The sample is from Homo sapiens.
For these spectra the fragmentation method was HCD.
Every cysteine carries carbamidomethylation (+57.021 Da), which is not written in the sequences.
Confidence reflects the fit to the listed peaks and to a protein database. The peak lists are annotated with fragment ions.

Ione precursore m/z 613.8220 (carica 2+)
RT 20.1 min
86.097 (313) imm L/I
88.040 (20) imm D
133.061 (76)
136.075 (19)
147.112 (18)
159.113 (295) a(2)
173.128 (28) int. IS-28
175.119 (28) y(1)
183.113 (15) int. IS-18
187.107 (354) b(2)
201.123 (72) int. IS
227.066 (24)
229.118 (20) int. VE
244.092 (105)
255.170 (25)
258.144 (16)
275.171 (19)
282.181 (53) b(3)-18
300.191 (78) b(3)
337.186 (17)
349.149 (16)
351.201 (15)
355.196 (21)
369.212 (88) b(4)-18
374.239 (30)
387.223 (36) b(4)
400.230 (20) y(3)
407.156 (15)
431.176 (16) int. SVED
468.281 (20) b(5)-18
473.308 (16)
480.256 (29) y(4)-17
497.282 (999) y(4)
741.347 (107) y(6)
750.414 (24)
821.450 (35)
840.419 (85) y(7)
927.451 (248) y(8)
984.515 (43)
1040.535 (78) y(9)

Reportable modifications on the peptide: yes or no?
No, there is none to report.

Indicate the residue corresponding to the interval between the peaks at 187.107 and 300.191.
For a gap of 113.084, the match is leucine or isoleucine (L/I), with residue mass 113.084.

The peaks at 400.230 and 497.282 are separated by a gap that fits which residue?
The difference is 97.052, which corresponds to proline (P), residue mass 97.053.

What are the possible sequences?
1. SVISVEDPPQR (99%)